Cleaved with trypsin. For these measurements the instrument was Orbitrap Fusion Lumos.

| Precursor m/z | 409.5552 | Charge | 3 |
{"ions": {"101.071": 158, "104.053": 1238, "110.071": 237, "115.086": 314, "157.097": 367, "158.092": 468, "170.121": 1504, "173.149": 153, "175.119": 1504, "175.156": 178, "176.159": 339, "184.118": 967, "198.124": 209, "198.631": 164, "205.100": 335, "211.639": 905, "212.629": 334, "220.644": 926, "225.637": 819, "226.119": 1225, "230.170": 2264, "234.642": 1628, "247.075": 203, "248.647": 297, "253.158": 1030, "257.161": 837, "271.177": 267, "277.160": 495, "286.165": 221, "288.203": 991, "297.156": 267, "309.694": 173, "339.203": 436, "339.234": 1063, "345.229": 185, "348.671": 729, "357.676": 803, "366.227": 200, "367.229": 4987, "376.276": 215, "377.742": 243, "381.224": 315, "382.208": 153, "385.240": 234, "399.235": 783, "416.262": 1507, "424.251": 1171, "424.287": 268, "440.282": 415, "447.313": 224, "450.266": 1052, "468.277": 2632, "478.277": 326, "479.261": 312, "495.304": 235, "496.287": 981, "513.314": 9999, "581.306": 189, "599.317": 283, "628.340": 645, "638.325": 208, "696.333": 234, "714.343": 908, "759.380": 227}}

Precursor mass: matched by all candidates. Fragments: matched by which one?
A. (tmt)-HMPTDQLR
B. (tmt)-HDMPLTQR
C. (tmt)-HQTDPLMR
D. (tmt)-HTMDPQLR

Final answer: D, (tmt)-HTMDPQLR. A count of matched b and y ions gives 5 for A, 3 for B, 3 for C and 14 for D.

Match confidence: 0.99
Peak assignments: 101.071 is Q immonium | 104.053 is M immonium | 110.071 is H immonium | 158.092 is y1-NH3 | 175.119 is y1 | 184.118 is b1^2 | 198.124 is int(PQ-CO) | 225.637 is b2-H2O^2 | 226.119 is int(PQ) | 230.170 is whole tag | 234.642 is b2^2 | 247.075 is int(MD) | 248.647 is y4-NH3^2 | 257.161 is y4^2 | 271.177 is y2-NH3 | 288.203 is y2 | 339.203 is int(PQL) | 339.234 is a1 | 348.671 is b4-H2O^2 | 357.676 is b4^2 | 367.229 is b1 | 399.235 is y3-NH3 | 416.262 is y3 | 440.282 is a2 | 450.266 is b2-H2O | 468.277 is b2 | 495.304 is y4-H2O | 496.287 is y4-NH3 | 513.314 is y4 | 581.306 is b3-H2O | 599.317 is b3 | 628.340 is y5 | 696.333 is b4-H2O | 714.343 is b4 | 759.380 is y6